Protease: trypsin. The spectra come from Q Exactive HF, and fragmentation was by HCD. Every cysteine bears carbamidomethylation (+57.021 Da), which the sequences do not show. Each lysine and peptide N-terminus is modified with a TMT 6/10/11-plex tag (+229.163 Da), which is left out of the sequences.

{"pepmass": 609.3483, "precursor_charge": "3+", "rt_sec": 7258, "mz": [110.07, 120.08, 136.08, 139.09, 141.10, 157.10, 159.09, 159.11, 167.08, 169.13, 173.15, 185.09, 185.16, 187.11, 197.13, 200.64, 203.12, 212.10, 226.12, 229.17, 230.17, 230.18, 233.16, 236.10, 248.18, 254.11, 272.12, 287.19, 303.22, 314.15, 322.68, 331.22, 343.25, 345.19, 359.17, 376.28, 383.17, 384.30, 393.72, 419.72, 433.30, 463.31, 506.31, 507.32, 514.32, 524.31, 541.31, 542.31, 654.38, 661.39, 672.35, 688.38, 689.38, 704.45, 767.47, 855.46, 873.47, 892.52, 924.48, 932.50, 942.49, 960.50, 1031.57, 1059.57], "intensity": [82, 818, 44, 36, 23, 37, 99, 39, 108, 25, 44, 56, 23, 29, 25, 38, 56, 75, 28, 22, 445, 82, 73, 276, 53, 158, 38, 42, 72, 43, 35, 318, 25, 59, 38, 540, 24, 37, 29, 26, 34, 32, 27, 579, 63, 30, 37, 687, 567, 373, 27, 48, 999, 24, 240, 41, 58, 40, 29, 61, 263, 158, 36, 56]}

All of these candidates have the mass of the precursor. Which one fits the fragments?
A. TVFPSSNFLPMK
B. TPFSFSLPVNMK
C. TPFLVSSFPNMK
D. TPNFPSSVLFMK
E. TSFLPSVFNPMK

Option D.

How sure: secure
Peak annotations: immonium F (120.08) | int. PS-CO (157.10) | int. SV-CO (159.11) | int. PS-H2O (167.08) | int. PS (185.09) | int. SV (187.11) | int. PN (212.10) | intact tag (230.17) | int. PSS-H2O (254.11) | int. PSS (272.12) | a1 (303.22) | b1 (331.22) | int. PNF (359.17) | y1 (376.28) | y2 (507.32) | a3 (514.32) | b3-H2O (524.31) | b3 (542.31) | y3 (654.38) | a4 (661.39) | b4-NH3 (672.35) | b4 (689.38) | y4 (767.47) | b6-H2O (855.46) | b6 (873.47) | a7 (932.50) | b7-H2O (942.49) | b7 (960.50) | a8 (1031.57) | b8 (1059.57)